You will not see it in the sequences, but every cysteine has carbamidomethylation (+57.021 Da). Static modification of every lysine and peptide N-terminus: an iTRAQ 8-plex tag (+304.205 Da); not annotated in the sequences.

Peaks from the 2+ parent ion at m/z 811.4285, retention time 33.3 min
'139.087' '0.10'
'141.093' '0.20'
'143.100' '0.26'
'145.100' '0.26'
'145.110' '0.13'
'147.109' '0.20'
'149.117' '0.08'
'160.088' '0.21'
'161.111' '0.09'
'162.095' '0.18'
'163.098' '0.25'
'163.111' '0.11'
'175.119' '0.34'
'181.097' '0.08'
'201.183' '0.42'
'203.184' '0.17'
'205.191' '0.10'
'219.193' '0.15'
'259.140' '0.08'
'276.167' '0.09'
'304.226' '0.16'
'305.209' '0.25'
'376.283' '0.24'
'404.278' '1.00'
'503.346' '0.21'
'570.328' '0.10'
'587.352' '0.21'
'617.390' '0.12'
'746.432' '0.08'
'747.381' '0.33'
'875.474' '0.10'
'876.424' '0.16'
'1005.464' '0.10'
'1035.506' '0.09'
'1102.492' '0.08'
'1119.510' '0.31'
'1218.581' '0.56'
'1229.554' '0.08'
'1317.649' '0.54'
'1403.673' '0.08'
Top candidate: VVNEECPTITR (0.99)
Modified residues: only the fixed ones
Precursor mass error: -1.5 ppm
Backbone bonds with an ion: 8 of 10
Protein: Adipocyte enhancer-binding protein 1 (AEBP1, Q8IUX7)
Location: 576-586
Species: Homo sapiens
Order not fixed by the main ion series: P7-I9
Fragment assignments:
  175.119 y1
  276.167 y2
  587.352 y5
  747.381 y6
  876.424 y7
  1005.464 y8
  1119.510 y9
  1218.581 y10
  404.278 b1
  503.346 b2
  617.390 b3
  746.432 b4
  875.474 b5
  1035.506 b6
  259.140 y2-NH3
  570.328 y5-NH3
  1102.492 y9-NH3
  376.283 a1

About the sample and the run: The analysed material came from Homo sapiens. Sample details: material: uterosacral ligament connective tissue. The digest was prepared with trypsin. MS used: Q Exactive.